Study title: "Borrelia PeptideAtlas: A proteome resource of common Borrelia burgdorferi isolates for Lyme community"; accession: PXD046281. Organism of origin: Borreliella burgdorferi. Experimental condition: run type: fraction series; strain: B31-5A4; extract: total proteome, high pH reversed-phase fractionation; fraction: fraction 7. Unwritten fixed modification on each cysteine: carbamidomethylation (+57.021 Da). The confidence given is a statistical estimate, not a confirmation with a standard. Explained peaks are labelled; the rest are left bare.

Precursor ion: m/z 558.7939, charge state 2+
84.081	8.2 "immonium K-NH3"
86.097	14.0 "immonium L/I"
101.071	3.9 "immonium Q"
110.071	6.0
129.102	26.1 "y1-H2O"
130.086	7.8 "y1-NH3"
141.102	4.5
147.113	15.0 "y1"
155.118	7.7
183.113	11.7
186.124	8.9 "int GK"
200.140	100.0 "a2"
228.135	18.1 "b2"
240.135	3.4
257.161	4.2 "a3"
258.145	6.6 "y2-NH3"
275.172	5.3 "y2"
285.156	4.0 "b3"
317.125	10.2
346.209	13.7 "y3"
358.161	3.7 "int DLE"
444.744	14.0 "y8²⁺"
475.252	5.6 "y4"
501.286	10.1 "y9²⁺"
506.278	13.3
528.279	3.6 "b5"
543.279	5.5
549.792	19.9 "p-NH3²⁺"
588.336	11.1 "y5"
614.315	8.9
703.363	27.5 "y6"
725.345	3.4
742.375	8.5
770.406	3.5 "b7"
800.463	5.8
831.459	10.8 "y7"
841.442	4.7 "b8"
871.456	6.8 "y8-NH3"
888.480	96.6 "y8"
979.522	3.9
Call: NIGKDLEAQK via the M+1 peak
Posterior probability: 0.90
Monoisotopic mass: 1114.5982 Da
Share of listed intensity explained: 83%
Backbone bonds with an ion: 9 of 9
Precursor neutral mass: 1115.573 Da (M+1 peak)